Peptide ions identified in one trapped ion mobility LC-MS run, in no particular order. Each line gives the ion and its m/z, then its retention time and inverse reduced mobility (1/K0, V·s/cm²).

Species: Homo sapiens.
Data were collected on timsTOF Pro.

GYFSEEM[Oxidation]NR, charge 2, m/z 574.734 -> 1/K0 0.887, RT 28.8 min
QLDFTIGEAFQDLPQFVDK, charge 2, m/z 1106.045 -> 1/K0 1.238, RT 103.1 min
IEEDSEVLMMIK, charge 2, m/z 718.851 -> 1/K0 0.989, RT 70.7 min
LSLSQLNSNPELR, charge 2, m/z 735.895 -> 1/K0 1.002, RT 57.2 min
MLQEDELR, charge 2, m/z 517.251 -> 1/K0 0.872, RT 34.8 min
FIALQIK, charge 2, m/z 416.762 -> 1/K0 0.770, RT 59.3 min
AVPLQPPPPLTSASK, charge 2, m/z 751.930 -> 1/K0 1.012, RT 55.5 min
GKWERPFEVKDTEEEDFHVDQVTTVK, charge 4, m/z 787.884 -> 1/K0 0.995, RT 53.8 min
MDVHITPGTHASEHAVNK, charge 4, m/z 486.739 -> 1/K0 0.803, RT 26.6 min
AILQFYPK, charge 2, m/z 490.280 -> 1/K0 0.848, RT 55.9 min
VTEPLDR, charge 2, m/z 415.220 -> 1/K0 0.759, RT 23.4 min
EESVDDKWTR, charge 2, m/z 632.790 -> 1/K0 0.915, RT 26.0 min
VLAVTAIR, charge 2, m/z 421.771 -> 1/K0 0.798, RT 42.2 min
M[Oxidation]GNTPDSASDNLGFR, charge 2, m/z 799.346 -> 1/K0 1.022, RT 40.5 min
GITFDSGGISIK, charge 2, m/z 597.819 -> 1/K0 0.917, RT 61.9 min
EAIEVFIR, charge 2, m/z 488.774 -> 1/K0 0.831, RT 57.5 min
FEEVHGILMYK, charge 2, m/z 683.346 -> 1/K0 1.002, RT 52.6 min
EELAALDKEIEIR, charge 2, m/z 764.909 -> 1/K0 1.042, RT 59.2 min
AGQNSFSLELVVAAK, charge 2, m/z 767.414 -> 1/K0 1.054, RT 71.4 min
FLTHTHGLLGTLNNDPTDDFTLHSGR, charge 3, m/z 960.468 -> 1/K0 1.057, RT 62.8 min
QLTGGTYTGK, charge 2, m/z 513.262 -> 1/K0 0.869, RT 20.5 min
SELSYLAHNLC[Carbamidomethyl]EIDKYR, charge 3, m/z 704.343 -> 1/K0 0.962, RT 67.4 min
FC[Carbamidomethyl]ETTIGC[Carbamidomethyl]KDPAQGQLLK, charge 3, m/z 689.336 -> 1/K0 0.877, RT 47.4 min
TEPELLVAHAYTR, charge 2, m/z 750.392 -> 1/K0 1.064, RT 47.4 min
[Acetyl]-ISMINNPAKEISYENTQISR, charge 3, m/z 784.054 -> 1/K0 1.016, RT 61.8 min
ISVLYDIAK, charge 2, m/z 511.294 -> 1/K0 0.834, RT 58.4 min
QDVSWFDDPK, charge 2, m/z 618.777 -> 1/K0 0.950, RT 53.0 min
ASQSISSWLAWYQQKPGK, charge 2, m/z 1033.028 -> 1/K0 1.280, RT 72.1 min
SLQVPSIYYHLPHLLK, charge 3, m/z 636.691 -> 1/K0 0.906, RT 75.3 min
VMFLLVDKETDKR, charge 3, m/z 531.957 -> 1/K0 0.828, RT 48.5 min
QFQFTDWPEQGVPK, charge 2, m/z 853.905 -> 1/K0 1.081, RT 70.3 min
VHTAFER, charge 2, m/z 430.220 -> 1/K0 0.797, RT 13.4 min
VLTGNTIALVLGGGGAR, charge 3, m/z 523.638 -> 1/K0 0.855, RT 76.2 min
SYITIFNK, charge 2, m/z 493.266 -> 1/K0 0.832, RT 54.9 min
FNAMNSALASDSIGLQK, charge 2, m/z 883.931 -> 1/K0 1.105, RT 62.7 min
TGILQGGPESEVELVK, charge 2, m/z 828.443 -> 1/K0 1.115, RT 64.5 min
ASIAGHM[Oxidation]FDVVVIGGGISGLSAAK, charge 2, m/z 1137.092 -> 1/K0 1.299, RT 76.5 min
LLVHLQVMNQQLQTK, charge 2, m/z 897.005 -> 1/K0 1.143, RT 58.5 min
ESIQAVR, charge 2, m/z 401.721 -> 1/K0 0.759, RT 20.0 min
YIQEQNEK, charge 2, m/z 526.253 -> 1/K0 0.838, RT 9.4 min
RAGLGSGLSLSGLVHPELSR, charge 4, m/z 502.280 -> 1/K0 0.872, RT 63.9 min
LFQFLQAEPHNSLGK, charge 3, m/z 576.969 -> 1/K0 0.904, RT 61.7 min
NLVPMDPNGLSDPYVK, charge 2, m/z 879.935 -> 1/K0 1.098, RT 70.0 min
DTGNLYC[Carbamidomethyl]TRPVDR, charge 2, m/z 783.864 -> 1/K0 0.990, RT 32.4 min
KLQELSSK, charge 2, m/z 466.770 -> 1/K0 0.814, RT 4.8 min